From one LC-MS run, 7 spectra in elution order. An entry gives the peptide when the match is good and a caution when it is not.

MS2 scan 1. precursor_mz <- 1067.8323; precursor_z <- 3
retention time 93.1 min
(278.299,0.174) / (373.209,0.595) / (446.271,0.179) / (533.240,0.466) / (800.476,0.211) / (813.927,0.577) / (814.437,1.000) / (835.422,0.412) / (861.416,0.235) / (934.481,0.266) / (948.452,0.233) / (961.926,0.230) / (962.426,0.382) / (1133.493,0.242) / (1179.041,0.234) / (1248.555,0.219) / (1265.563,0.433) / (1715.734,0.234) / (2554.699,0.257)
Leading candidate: AITEEKYVVDEPSKDETTSESGSALC(cam)PEK selected as M+2 [fairly confident, 90%]
Modifications: carbamidomethylation on C26; Residues the ladder does not order: A1-Y7, V9-E11, P12-T17, T18-E20, G22-L25, P27-K29
Annotation: 373.209 [y3], 533.240 [y4], 835.422 [b7], 861.416 [y8], 934.481 [b8], 948.452 [y9], 961.926 [y18++], 962.426 [y18++ isotope], 1133.493 [y21++], 1248.555 [y12-NH3], 1265.563 [y12]

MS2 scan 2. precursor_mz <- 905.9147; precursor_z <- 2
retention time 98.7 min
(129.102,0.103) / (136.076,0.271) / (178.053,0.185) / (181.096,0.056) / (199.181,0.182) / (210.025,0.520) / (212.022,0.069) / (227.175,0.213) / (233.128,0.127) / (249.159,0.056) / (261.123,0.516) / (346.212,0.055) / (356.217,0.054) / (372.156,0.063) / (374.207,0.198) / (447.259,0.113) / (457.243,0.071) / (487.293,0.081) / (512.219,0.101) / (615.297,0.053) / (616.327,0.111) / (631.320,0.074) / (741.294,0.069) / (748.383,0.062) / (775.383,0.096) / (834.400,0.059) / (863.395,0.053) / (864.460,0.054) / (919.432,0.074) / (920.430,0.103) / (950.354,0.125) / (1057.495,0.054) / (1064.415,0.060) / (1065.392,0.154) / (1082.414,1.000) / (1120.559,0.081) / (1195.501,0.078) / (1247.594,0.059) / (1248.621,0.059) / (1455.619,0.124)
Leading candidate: LLEPYIPEDNN(deam)GQGHN [leaning, 80%] / LLEPYIPEDN(deam)NGQGHN [doubtful, 10%]
The peaks do not settle the modification site.
Protein match: UTP:RNA uridylyltransferase 1 (URT1, O64642); Protein's organism: Arabidopsis thaliana
Annotation (best match): 136.076 [imm Y], 199.181 [a2], 227.175 [b2], 233.128 [internal-PY-CO], 261.123 [internal-PY], 356.217 [b3], 374.207 [internal-PYI], 512.219 [y5], 616.327 [b5], 741.294 [y7], 1064.415 [y10-H2O], 1065.392 [y10-NH3], 1082.414 [y10], 1195.501 [y11], 1455.619 [y13]

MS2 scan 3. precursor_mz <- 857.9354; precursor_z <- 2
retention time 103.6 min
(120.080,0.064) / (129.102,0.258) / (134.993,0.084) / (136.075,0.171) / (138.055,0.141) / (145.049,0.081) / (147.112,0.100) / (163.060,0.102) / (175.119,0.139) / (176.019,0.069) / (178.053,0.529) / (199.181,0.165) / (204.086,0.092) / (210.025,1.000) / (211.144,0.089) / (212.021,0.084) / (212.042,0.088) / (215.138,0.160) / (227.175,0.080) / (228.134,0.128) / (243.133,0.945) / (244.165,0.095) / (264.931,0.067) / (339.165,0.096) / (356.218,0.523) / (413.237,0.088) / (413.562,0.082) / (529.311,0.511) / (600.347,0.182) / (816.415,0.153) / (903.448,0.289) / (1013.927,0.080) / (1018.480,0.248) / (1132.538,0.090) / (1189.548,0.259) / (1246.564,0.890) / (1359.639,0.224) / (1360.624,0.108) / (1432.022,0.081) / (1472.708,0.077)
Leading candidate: LEILGGNN(deam)SSEAPLSGR [confident, 98%]
Modifications: deamidation on N8; Precursor mass error: +1.7 ppm; Residues the ladder does not order: L1-E2, S10-E11, P13-G16
Annotation: 175.119 [y1], 199.181 [internal-IL-CO], 211.144 [internal-PL], 215.138 [a2], 227.175 [internal-IL], 228.134 [internal-LGG], 243.133 [b2], 356.218 [b3], 413.237 [internal-EILG], 529.311 [y5], 600.347 [y6], 816.415 [y8], 903.448 [y9], 1018.480 [y10], 1132.538 [y11], 1189.548 [y12], 1246.564 [y13], 1359.639 [y14], 1472.708 [y15]

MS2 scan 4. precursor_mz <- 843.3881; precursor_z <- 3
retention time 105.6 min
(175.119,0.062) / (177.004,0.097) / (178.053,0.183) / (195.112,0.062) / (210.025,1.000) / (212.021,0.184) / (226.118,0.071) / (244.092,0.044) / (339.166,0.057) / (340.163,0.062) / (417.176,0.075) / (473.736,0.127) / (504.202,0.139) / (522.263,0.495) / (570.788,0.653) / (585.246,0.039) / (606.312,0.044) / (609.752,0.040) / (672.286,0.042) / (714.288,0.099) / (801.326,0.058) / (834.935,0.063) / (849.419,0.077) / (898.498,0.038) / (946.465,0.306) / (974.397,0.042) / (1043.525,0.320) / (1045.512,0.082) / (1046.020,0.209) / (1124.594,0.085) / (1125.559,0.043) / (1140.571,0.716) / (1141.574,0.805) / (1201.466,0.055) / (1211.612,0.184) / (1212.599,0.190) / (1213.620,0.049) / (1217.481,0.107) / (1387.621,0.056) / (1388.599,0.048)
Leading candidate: SSNQSPNQMNEVAPPPSVEEVMR selected as M+1 [fairly confident, 85%] / other [doubtful, 15%]
Modifications: none; Residues the ladder does not order: S1-Q4, P6-M9, N10-E11, S17-M22
Annotation: 175.119 [y1], 195.112 [internal-PP], 244.092 [internal-NE], 340.163 [internal-PNQ], 417.176 [b4], 473.736 [y8++], 504.202 [b5], 522.263 [y9++], 570.788 [y10++], 585.246 [internal-PNQMN], 606.312 [y11++], 714.288 [internal-PNQMNE], 849.419 [y7], 946.465 [y8], 974.397 [b9], 1043.525 [y9], 1140.571 [y10], 1141.574 [y10 isotope], 1211.612 [y11], 1217.481 [b11]

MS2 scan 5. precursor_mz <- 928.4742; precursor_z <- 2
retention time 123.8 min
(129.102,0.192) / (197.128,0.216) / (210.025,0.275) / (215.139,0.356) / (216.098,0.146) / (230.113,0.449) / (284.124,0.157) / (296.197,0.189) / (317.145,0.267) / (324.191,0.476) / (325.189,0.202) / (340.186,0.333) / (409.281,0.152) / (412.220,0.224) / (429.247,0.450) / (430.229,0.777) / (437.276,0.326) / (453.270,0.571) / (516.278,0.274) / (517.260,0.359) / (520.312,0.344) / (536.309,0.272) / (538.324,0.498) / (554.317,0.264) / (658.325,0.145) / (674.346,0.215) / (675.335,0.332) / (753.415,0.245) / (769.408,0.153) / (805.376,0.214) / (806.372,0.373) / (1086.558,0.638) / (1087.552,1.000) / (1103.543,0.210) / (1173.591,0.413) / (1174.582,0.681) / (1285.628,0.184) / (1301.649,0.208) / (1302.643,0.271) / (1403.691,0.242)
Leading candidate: SAAAAADIMDRPPISELAG [doubtful, 30%] / other [leaning, 70%]
Annotation: 230.113 [b3]

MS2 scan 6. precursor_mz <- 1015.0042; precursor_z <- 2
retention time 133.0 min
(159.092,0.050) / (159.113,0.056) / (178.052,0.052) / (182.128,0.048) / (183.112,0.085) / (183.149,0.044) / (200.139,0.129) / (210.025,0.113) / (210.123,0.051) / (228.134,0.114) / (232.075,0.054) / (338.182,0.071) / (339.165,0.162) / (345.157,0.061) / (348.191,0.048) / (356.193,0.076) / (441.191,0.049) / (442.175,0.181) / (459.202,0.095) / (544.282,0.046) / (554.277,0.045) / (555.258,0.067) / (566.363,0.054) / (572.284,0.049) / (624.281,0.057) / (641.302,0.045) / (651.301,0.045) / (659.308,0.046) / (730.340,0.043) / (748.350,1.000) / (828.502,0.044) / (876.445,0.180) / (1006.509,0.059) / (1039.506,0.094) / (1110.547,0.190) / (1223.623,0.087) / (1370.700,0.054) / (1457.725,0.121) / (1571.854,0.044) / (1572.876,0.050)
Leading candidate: QVQCISFIAYKPPSFTEA [confident, 99%]
Modifications: none; Precursor mass error: -4.3 ppm; Residues the ladder does not order: Q1-V2, P13-A18
Annotation: 200.139 [a2], 210.123 [b2-H2O], 228.134 [b2], 232.075 [internal-QC], 338.182 [b3-H2O], 339.165 [b3-NH3], 345.157 [internal-QCI], 348.191 [internal-ISF], 356.193 [b3], 441.191 [b4-H2O], 442.175 [b4-NH3], 459.202 [b4], 554.277 [b5-H2O], 555.258 [b5-NH3], 572.284 [b5], 641.302 [b6-H2O], 651.301 [y6], 659.308 [b6], 730.340 [y7-H2O], 748.350 [y7], 876.445 [y8], 1039.506 [y9], 1110.547 [y10], 1223.623 [y11], 1370.700 [y12], 1457.725 [y13]

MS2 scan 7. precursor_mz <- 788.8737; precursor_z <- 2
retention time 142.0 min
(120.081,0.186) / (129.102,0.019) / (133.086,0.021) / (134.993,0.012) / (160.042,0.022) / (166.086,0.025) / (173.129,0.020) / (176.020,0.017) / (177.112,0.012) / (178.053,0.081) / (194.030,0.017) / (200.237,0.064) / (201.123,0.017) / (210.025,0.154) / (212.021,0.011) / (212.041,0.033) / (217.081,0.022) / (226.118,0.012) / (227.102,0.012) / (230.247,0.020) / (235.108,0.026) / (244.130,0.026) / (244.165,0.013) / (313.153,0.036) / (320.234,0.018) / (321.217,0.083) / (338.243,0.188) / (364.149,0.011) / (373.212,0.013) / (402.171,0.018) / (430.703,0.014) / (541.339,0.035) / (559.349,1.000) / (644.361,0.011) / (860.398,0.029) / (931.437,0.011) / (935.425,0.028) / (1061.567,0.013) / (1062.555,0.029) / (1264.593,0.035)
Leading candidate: DKVSLTC(cam)MITDFF [fairly confident, 85%] / other [doubtful, 15%]
Modifications: carbamidomethylation on C7; Precursor mass error: +1.0 ppm; Residues the ladder does not order: D1-K2, V3-T6, C7-M8, I9-D11
Annotation: 120.081 [imm F], 166.086 [y1], 226.118 [b2-H2O], 227.102 [b2-NH3], 244.130 [b2], 313.153 [y2], 644.361 [b6], 935.425 [b8], 1264.593 [b11]

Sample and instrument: Organism: Arabidopsis thaliana. Conditions of this sample: material: seedlings, GFP immunoprecipitate. Proteins were digested with trypsin. Note that the instrument was Q Exactive Plus.